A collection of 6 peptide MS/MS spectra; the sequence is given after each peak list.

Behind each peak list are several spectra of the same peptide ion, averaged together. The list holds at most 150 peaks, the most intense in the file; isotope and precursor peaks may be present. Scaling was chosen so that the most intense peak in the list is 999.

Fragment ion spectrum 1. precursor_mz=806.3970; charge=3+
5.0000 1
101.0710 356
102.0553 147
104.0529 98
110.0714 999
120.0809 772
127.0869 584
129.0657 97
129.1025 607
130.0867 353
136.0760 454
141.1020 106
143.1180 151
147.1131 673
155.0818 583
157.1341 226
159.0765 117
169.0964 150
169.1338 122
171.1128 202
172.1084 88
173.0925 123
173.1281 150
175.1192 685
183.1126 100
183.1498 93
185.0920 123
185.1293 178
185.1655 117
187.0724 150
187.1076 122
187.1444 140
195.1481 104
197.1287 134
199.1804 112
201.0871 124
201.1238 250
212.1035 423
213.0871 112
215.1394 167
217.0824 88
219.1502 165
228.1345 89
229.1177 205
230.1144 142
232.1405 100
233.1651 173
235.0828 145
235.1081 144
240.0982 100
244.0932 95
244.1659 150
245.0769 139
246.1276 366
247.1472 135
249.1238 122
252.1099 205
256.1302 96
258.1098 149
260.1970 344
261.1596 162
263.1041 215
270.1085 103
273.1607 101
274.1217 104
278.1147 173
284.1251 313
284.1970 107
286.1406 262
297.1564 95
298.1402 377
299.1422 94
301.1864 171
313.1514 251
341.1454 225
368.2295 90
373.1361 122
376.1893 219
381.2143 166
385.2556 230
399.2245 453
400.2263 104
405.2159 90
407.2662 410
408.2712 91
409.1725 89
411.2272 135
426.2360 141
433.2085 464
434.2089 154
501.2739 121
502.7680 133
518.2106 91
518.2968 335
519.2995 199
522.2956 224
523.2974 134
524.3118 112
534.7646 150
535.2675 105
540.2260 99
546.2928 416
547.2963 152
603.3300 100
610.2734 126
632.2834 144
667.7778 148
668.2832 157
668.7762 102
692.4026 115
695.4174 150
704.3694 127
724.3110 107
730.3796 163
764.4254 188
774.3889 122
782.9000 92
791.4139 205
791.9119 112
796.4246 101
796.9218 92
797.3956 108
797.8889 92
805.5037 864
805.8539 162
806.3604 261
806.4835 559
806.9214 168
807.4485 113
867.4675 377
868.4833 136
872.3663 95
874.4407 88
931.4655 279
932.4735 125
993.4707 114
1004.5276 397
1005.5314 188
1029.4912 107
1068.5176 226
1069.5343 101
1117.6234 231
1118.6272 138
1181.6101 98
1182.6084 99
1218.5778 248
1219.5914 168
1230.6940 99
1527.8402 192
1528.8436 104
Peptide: GPGELDEQPAEILHGDM[+15.9949]VQPLR (fairly high)
Identified fragments:
ion	m/z
y1 +R	175.1192
y3 +PL	385.2556
y7	874.4407
y8 +G	931.4655
y9 +H	1068.5176
y9++	534.7646
y10 +L	1181.6101
y14++	796.4246
b2 +GP	155.0818
b3 +G	212.1035
b4 +E	341.1454
y3-NH3	368.2295
y6-CH4SO	695.4174
y8-CH4SO	867.4675
y9-CH4SO	1004.5276
y9-CH4SO++	502.7680
y10-CH4SO	1117.6234
y11-CH4SO	1230.6940
y14-CH4SO	1527.8402
y14-CH4SO++	764.4254
b12-H2O	1218.5778
a2	127.0869
a4	313.1514
internal PGE	284.1251
internal QPA	297.1564
internal PAE	298.1402
internal DEQ	373.1361
internal PAEI	411.2272
internal PAEIL	524.3118
imm. Q	101.0710
imm. E	102.0553
imm. M	104.0529
imm. H	110.0714
internal PAE isotope	299.1422
y9++ isotope	535.2675
y14++ isotope	796.9218
y8-CH4SO isotope	868.4833
y8 isotope	932.4735
y9-CH4SO isotope	1005.5314
y9 isotope	1069.5343
y10-CH4SO isotope	1118.6272
y10 isotope	1182.6084
b12-H2O isotope	1219.5914
y14-CH4SO isotope	1528.8436

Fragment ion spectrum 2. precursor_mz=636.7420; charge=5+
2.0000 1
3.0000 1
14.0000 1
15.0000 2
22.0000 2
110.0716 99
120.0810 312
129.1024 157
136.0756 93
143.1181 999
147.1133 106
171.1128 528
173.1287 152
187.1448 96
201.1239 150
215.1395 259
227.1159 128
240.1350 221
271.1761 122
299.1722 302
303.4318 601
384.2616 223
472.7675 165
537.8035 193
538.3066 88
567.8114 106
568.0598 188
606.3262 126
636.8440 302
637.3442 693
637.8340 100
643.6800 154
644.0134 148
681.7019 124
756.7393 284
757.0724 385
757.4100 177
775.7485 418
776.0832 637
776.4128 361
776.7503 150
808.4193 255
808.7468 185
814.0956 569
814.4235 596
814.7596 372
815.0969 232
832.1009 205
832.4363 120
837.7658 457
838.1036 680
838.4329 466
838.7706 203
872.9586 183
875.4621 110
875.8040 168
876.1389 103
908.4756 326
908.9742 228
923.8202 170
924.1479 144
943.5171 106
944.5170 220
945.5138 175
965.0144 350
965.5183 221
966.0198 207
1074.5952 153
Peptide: GIAGIGSLADGPEILAGDKGTLIRLDTPHNHA (fairly high)
Identified fragments:
ion	m/z
y2 +HA	227.1159
y16++	872.9586
y17++ +A	908.4756
y18++ +L	965.0144
y18+++	643.6800
y21+++ +PEI	756.7393
y22+++ +G	775.7485
y23+++ +D	814.0956
y24+++ +A	837.7658
y25+++ +L	875.4621
b2 +GI	171.1128
b4 +AG	299.1722
a2	143.1181
a4	271.1761
internal SL-CO	173.1287
internal TL-CO	187.1448
internal SL	201.1239
internal TL	215.1395
imm. H	110.0716
y18+++ isotope	644.0134
y21+++ isotope	757.0724
y21+++ 2nd isotope	757.4100
y22+++ isotope	776.0832
y22+++ 2nd isotope	776.4128
y22+++ 3rd isotope	776.7503
y23+++ isotope	814.4235
y23+++ 2nd isotope	814.7596
y23+++ 3rd isotope	815.0969
y24+++ isotope	838.1036
y24+++ 2nd isotope	838.4329
y24+++ 3rd isotope	838.7706
y25+++ isotope	875.8040
y25+++ 2nd isotope	876.1389
y17++ isotope	908.9742
y18++ isotope	965.5183
y18++ 2nd isotope	966.0198

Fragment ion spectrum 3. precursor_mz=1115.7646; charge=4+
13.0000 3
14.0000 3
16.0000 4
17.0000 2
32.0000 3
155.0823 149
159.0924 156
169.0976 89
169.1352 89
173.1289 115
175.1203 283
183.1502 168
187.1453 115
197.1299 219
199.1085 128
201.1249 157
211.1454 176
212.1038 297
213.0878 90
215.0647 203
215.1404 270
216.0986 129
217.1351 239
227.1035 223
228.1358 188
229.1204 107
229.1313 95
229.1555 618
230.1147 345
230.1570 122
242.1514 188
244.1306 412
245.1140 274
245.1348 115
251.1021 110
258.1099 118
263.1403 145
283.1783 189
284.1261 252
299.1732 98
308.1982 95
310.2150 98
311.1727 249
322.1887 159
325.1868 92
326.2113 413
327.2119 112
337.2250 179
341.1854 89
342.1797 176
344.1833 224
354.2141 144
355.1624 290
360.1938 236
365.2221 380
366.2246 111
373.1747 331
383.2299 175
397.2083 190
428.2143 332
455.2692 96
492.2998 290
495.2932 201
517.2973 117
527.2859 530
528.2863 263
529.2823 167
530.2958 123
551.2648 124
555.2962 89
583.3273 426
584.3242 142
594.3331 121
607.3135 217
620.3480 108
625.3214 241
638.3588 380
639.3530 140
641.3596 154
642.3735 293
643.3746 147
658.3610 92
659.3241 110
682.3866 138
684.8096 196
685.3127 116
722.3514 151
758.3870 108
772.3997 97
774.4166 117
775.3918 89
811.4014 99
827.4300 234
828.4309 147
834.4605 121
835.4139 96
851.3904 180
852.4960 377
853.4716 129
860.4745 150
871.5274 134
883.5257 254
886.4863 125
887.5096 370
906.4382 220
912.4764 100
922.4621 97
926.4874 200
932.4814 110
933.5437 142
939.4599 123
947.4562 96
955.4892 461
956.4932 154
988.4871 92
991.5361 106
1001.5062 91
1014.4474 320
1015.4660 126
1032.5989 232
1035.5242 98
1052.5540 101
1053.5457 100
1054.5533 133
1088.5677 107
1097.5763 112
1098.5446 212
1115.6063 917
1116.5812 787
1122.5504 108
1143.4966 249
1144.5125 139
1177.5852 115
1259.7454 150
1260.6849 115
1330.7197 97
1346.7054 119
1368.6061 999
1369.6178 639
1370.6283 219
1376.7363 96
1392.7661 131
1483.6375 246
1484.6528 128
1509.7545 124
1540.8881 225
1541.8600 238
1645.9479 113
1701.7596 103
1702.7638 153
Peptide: GTTSQDAPFGTLLGYAPGGVAIYSSDYSSLDPQEYEDDAVFR (fairly high)
Identified fragments:
ion	m/z
y1 +R	175.1203
y2 +F	322.1887
y4 +AV	492.2998
y5 +D	607.3135
y6 +D	722.3514
y7 +E	851.3904
y8 +Y	1014.4474
y9 +E	1143.4966
y11 +PQ	1368.6061
y11++	684.8096
y12 +D	1483.6375
b15	1509.7545
y11++ isotope	685.3127
y8 isotope	1015.4660
y9 isotope	1144.5125
y11 isotope	1369.6178
y11 2nd isotope	1370.6283
y12 isotope	1484.6528

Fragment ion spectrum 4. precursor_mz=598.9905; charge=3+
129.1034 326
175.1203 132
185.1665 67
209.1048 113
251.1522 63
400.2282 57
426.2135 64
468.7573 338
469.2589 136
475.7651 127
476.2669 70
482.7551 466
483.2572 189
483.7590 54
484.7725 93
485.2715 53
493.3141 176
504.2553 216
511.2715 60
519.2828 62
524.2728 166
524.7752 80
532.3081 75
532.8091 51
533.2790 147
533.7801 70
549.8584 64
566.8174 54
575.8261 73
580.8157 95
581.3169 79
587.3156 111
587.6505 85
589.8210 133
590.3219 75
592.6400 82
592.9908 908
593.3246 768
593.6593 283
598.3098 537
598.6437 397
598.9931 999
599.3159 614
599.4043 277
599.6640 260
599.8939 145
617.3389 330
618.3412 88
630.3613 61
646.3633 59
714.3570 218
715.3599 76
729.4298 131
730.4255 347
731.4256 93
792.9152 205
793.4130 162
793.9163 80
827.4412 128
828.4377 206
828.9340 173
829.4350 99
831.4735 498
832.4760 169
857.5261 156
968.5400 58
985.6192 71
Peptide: GNRKEEIHTLLSQNR (high)
Identified fragments:
ion	m/z
y1 +R	175.1203
y4 +SQN	504.2553
y5 +L	617.3389
y6 +L	730.4255
y7 +T	831.4735
y8 +H	968.5400
y8++	484.7725
b6	714.3570
b7 +I	827.4412
b8++ +H	482.7551
b9++ +T	533.2790
b10++ +L	589.8210
b11++ +L	646.3633
y8-H2O++	475.7651
y9-H2O++	532.3081
b9-H2O++	524.2728
b10-H2O++	580.8157
prec-H2O+++	592.9908
prec+++	598.9931
internal IH	251.1522
y8-H2O++ isotope	476.2669
b8++ isotope	483.2572
b8++ 2nd isotope	483.7590
y8++ isotope	485.2715
b9-H2O++ isotope	524.7752
y9-H2O++ isotope	532.8091
b9++ isotope	533.7801
b10-H2O++ isotope	581.3169
b10++ isotope	590.3219
prec-H2O+++ isotope	593.3246
prec-H2O+++ 2nd isotope	593.6593
y5 isotope	618.3412
b6 isotope	715.3599
y6 isotope	731.4256
y7 isotope	832.4760

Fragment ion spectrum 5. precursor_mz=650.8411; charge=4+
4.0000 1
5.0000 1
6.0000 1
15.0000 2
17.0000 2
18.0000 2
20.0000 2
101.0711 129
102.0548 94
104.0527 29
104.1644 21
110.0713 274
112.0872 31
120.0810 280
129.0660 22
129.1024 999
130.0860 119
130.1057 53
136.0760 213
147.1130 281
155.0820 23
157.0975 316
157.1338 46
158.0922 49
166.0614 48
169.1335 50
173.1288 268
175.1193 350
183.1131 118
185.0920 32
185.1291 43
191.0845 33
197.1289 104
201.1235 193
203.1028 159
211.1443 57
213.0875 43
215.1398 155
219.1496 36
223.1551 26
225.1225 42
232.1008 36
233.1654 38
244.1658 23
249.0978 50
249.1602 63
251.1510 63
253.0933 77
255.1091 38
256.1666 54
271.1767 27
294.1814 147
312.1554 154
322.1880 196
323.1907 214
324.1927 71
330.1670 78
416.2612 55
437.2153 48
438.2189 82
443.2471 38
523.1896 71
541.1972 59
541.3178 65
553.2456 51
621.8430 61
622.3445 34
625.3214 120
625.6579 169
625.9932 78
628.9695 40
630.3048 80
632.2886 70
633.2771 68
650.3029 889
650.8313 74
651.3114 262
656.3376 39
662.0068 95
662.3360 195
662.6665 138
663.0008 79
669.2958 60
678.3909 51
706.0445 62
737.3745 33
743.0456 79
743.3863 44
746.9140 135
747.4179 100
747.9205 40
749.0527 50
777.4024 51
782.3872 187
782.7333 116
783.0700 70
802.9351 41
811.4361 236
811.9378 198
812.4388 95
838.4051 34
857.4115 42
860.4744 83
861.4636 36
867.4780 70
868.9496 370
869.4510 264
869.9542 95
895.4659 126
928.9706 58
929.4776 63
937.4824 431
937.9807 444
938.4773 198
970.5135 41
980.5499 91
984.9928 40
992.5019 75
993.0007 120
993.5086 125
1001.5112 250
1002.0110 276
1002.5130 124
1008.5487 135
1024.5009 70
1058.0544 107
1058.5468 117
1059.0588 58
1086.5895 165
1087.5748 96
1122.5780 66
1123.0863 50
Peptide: GVVTEIQHDEHLRPETTLEQLR (high)
Identified fragments:
ion	m/z
y1 +R	175.1193
y3 +QL	416.2612
y7	860.4744
y9 +PE	1086.5895
y10++ +R	621.8430
y11++ +L	678.3909
y12++ +H	746.9140
y13++ +E	811.4361
y14++ +D	868.9496
y15++ +H	937.4824
y15+++	625.3214
y16++ +Q	1001.5112
y17++ +I	1058.0544
y18++ +E	1122.5780
y19+++ +T	782.3872
b2 +GV	157.0975
b3 +V	256.1666
y1-NH3	158.0922
y2-NH3	271.1767
y13-NH3++	802.9351
y15-NH3++	928.9706
y16-H2O++	992.5019
y16-NH3++	993.0007
a2	129.1024
internal VT-CO	173.1288
internal VT-H2O	183.1131
internal TT-H2O	185.0920
internal TL-H2O	197.1289
internal VT	201.1235
internal TT	203.1028
internal TL	215.1398
internal HL-CO	223.1551
internal HL	251.1510
internal HD	253.0933
internal VTE-H2O	312.1554
internal VTE	330.1670
internal VTEI	443.2471
imm. Q	101.0711
imm. E	102.0548
imm. H	110.0713
imm. R-NH3	112.0872
a2 isotope	130.1057
y10++ isotope	622.3445
y15+++ isotope	625.6579
y15+++ 2nd isotope	625.9932
y12++ isotope	747.4179
y12++ 2nd isotope	747.9205
y19+++ isotope	782.7333
y19+++ 2nd isotope	783.0700
y13++ isotope	811.9378
y13++ 2nd isotope	812.4388
y7 isotope	861.4636
y14++ isotope	869.4510
y14++ 2nd isotope	869.9542
y15-NH3++ isotope	929.4776
y15++ isotope	937.9807
y15++ 2nd isotope	938.4773
y16-NH3++ isotope	993.5086
y16++ isotope	1002.0110
y16++ 2nd isotope	1002.5130
y17++ isotope	1058.5468
y17++ 2nd isotope	1059.0588
y9 isotope	1087.5748
y18++ isotope	1123.0863

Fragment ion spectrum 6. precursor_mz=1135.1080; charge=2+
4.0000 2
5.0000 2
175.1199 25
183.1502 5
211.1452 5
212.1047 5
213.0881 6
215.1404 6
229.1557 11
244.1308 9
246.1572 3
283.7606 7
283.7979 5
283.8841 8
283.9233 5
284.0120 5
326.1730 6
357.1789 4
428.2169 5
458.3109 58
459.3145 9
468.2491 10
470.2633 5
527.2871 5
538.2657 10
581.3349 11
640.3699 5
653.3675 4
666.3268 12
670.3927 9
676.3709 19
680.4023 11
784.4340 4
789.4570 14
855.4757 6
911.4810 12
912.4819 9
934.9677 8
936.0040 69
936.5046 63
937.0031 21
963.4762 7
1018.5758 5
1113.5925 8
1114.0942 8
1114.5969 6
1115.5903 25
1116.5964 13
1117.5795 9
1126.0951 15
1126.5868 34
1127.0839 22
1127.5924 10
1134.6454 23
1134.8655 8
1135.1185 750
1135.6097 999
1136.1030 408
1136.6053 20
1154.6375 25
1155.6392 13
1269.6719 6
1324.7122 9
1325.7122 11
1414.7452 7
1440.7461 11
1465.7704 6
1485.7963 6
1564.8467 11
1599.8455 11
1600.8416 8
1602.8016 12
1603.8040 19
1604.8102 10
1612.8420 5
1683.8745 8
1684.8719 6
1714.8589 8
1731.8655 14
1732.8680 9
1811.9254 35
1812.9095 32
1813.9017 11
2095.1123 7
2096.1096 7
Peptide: GLIDAVAFGRDWIANPDLVAR (high)
Identified fragments:
ion	m/z
y1 +R	175.1199
y2 +A	246.1572
y4 +LV	458.3109
y6 +PD	670.3927
y7 +N	784.4340
y8 +A	855.4757
y10 +WI	1154.6375
y11 +D	1269.6719
y17++	936.0040
b5	470.2633
b7 +VA	640.3699
b11	1115.5903
b13 +WI	1414.7452
b14 +A	1485.7963
b15 +N	1599.8455
b17 +PD	1811.9254
b20 +LVA	2095.1123
y6-NH3	653.3675
y13-NH3	1465.7704
y14-NH3	1612.8420
y15-NH3	1683.8745
prec++	1135.1185
internal NP	212.1047
internal PD	213.0881
internal PDL	326.1730
internal DAVA	357.1789
y4 isotope	459.3145
y17++ isotope	936.5046
y17++ 2nd isotope	937.0031
b11 isotope	1116.5964
prec++ isotope	1135.6097
prec++ 2nd isotope	1136.1030
prec++ 3rd isotope	1136.6053
y10 isotope	1155.6392
b15 isotope	1600.8416
y15-NH3 isotope	1684.8719
b17 isotope	1812.9095
b17 2nd isotope	1813.9017
b20 isotope	2096.1096

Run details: Biological source: Escherichia coli. Precursor fragmentation: HCD.